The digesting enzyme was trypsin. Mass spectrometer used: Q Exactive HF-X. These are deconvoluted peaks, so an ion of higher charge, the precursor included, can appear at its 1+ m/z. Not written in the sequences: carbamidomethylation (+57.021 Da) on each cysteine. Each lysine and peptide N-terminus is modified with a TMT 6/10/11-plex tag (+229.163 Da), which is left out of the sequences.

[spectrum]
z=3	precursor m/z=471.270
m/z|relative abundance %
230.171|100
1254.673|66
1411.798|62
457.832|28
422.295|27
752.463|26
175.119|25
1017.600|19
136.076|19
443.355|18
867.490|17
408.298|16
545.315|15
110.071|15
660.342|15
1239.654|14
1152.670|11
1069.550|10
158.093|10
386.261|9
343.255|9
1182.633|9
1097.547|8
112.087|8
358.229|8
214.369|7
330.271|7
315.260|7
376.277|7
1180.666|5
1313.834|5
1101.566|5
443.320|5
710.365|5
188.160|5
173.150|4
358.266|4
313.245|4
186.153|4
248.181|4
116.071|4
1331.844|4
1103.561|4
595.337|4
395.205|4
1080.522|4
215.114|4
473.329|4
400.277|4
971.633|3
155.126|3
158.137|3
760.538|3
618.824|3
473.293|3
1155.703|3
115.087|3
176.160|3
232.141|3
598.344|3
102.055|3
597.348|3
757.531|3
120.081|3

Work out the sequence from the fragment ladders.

The precursor ion (m/z 471.270, charge 3+) has a neutral mass of 1410.788 Da.

Reading the y ions from the C-terminus, with water plus a proton (19.018) as the start:
y1 175.119: +156.101 = R
y2 232.141: +57.022 = G
y3 395.205: +163.064 = Y
y4 752.463: +357.258 = K(+229.16)
y5 867.490: +115.027 = D
y7 1069.550: +202.060 = tentatively A + M, or D + S, order unknown
Remaining mass between the last y ion and MH+: 342.25 = L/I with the terminal +229.16

Beginning at a proton (1.007), read the b ions from the N-terminus:
b1 343.255: +342.248 = L/I with the terminal +229.16
b3 545.315: +202.060 = tentatively A + M, or D + S, order unknown
b4 660.342: +115.027 = D
b5 1017.600: +357.258 = K(+229.16)
b6 1180.666: +163.066 = Y
From the last b ion up to MH+ less water: 213.12 = tentatively G + R, or N + V, order unknown

These singly charged ions give only part of the sequence: L[202.060]DKYGR. Read L as L or I.

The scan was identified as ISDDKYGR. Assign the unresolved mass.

- SD: calculated 202.059, observed 202.060
Peptide mass: 1410.787 Da (calculated).

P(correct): 99%
Fragment annotation: 175.119 (y1) | 232.141 (y2) | 395.205 (y3) | 752.463 (y4) | 867.490 (y5) | 1069.550 (y7) | 343.255 (b1) | 545.315 (b3) | 660.342 (b4) | 1017.600 (b5) | 1180.666 (b6) | 158.093 (y1-NH3) | 215.114 (y2-NH3) | 315.260 (a1) | 1152.670 (a6) | 1411.798 (precursor) | 112.087 (R-NH3 immonium) | 136.076 (Y immonium) | 230.171 (intact tag)